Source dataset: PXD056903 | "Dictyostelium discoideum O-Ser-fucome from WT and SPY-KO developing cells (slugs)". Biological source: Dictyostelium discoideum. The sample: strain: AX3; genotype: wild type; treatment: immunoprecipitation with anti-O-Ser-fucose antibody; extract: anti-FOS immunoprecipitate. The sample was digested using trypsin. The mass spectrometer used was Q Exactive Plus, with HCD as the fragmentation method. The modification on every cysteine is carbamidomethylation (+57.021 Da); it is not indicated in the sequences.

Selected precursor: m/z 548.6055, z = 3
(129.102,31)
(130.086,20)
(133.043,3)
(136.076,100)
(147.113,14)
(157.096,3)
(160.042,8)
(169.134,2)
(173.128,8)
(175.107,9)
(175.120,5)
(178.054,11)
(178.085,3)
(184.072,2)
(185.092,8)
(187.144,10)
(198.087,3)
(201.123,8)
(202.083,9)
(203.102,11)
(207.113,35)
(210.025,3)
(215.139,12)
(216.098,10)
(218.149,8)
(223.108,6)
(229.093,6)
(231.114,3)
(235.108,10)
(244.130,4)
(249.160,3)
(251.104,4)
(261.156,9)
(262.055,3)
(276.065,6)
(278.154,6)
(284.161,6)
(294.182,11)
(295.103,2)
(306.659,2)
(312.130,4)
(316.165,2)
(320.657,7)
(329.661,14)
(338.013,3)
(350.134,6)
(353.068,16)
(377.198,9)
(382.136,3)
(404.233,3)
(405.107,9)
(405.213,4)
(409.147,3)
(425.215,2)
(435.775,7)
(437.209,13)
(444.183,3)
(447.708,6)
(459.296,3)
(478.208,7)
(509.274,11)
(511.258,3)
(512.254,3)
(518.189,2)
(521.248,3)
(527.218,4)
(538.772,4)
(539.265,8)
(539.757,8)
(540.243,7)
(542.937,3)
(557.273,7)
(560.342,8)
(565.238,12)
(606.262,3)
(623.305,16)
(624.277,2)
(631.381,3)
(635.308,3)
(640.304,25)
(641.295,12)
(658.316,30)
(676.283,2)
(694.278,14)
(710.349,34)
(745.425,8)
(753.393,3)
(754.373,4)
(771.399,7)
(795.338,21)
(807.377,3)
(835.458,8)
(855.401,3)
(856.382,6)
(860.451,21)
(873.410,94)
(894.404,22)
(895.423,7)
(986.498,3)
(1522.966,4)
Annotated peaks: y1 (147.113), y2 (294.182), y4 (509.274), y6 (710.349), y7 (873.410), y7++ (437.209), y8 (986.498), b2 (215.139), b5 (557.273), b6 (658.316), b7 (771.399), y1-H2O (129.102), y1-NH3 (130.086), y3-H2O (404.233), y3-NH3 (405.213), y7-H2O (855.401), y7-NH3 (856.382), b4-H2O (425.215), b5-H2O (539.265), b5-NH3 (540.243), b6-H2O (640.304), b6-NH3 (641.295), b7-H2O (753.393), b7-NH3 (754.373), a2 (187.144), precursor-NH3+++ (542.937), int. SN-H2O (184.072), int. TN-H2O (198.087), int. SN (202.083), int. TN (216.098), int. YS-CO (223.108), int. NN (229.093), int. YS (251.104), int. TNNN (444.183), imm(Y) (136.076)
Proposed peptide: ITNNNTIYSNSQFK
Confidence in the match: 0.99
Molecular formula: C71H110N20O25
Bond coverage: 8 of 13
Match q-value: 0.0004
Protein: Nuclear pore complex protein DDB_G0274915 (DDB_G0274915, Q555D2)
Residues: 284-297
Protein's organism: Dictyostelium discoideum
Neutral mass: 1642.795 Da